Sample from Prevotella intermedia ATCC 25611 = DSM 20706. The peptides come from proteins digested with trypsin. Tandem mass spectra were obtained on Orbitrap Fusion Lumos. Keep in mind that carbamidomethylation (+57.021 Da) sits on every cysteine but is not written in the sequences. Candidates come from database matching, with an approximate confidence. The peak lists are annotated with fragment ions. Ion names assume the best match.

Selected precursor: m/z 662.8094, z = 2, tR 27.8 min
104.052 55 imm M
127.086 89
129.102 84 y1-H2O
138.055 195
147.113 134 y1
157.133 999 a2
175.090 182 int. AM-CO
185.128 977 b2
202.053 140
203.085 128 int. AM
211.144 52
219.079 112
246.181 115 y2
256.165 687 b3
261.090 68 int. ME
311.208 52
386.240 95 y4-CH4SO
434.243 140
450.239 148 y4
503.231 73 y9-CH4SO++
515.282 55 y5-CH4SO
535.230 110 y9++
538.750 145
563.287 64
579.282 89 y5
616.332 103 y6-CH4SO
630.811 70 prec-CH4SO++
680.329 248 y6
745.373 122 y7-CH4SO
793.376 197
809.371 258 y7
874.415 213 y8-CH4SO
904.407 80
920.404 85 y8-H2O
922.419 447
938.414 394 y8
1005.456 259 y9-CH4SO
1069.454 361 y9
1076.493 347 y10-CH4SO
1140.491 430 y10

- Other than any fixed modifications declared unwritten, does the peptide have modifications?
  Yes, specifically oxidation on M10.

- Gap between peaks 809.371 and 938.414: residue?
  For a gap of 129.043, the match is glutamate (E), with residue mass 129.043.

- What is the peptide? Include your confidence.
  ALAMEETEGM[+15.9949]VK, near certain, 99%